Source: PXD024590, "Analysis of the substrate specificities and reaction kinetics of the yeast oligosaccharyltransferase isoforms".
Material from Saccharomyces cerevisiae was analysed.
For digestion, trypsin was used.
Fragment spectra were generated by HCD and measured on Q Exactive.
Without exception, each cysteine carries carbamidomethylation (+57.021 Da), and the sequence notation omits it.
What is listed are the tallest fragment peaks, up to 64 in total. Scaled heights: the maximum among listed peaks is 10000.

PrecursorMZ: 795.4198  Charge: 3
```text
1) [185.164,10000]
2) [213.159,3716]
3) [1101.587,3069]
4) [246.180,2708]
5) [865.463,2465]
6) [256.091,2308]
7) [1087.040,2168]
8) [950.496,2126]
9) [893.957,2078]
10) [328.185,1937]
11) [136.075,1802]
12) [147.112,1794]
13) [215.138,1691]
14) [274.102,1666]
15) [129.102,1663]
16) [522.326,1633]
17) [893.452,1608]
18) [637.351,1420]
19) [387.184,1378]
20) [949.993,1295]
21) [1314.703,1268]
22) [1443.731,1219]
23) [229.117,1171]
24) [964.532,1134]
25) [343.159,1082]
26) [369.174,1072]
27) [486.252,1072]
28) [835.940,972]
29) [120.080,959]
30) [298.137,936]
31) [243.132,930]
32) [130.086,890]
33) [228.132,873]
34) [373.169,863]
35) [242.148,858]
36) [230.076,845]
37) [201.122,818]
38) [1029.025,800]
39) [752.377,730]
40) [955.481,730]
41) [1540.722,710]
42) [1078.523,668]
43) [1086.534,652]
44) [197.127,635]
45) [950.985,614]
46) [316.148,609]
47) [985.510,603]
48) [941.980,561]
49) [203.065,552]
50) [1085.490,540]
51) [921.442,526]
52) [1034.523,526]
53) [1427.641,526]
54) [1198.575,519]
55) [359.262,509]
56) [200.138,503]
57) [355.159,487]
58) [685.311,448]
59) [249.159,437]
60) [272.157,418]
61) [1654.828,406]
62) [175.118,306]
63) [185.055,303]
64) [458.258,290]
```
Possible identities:
* VLDSAIDNLENVHVLDDYIVK - 99%
Chemical formula: C106H170N26O36; Precursor error: +4.4 ppm; Explained intensity: 82%; Bonds covered: 17 of 20; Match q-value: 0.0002; Taxon: Saccharomyces cerevisiae; Measured neutral mass: 2383.238 Da; Stretches of unproven order: V1-L2, N8-L9, N11-V12
Matched peaks: 129.10 y1-H2O, 130.09 y1-NH3, 136.08 imm Y, 147.11 y1, 185.06 int. DS-H2O, 185.16 a2, 200.14 int. NL-CO, 201.12 int. LD-CO, 203.07 int. DS, 213.16 b2, 215.14 int. LE-CO, 228.13 int. NL, 229.12 int. LD, 230.08 int. DN, 243.13 int. LE, 246.18 y2, 256.09 int. DSA-H2O, 272.16 int. SAI, 274.10 int. DSA, 298.14 int. LDS-H2O, 316.15 int. LDS, 328.19 b3, 343.16 int. IDN, 359.26 y3, 387.18 int. LDSA, 458.26 a5, 486.25 b5, 522.33 y4, 637.35 y5, 752.38 y6, 835.94 y14 2+, 865.46 y7, 893.45 y15 2+, 893.96 y15 2+ 13C, 949.99 y16 2+, 950.50 y16 2+ 13C, 964.53 y8, 985.51 y17 2+, 1029.03 y18 2+, 1086.53 y19 2+, 1101.59 y9, 1314.70 y11, 1443.73 y12